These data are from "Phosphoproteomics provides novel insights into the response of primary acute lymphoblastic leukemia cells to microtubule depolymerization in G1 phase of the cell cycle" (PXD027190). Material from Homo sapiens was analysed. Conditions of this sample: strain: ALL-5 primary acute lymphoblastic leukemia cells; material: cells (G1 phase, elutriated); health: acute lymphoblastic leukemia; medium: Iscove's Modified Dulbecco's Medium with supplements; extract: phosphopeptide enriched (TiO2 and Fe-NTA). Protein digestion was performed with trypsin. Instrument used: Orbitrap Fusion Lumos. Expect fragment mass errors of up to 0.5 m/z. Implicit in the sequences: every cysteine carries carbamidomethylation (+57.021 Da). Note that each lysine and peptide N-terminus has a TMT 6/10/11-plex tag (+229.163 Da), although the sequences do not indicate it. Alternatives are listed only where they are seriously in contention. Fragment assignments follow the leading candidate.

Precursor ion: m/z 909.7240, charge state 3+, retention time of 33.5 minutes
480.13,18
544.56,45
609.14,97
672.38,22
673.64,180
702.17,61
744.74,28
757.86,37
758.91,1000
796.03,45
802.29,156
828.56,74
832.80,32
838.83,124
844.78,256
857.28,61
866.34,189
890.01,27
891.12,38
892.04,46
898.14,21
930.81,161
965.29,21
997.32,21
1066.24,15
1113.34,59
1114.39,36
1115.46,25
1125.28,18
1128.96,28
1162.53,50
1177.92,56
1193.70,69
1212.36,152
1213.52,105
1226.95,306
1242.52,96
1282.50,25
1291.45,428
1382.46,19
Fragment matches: 997.32 is y7; 1125.28 is y8 +Q; 1212.36 is y9 +S; 1382.46 is y11 +GI; 544.56 is b5^2+; 609.14 is b6^2+ +E; 673.64 is b7^2+ +E; 702.17 is b8^2+ +G; 758.91 is b9^2+ +I; 802.29 is b10^2+ +S; 866.34 is b11^2+ +Q; 930.81 is b12^2+ +E; 1226.95 is b16^2+; 1291.45 is b17^2+ +E; 965.29 is b13-H3PO4^2+; 1113.34 is b15-H3PO4^2+; 1177.92 is b16-H3PO4^2+; 1242.52 is b17-H3PO4^2+; 1213.52 is y9 isotope
Peptide call: LEKEEEEGISQES[Phospho]S[Phospho]EEEQ, 95%
Calculated monoisotopic mass: 2726.1502 Da; Mass error: -0.0 ppm; Share of listed intensity explained: 75%; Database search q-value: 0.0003; Protein's organism: Homo sapiens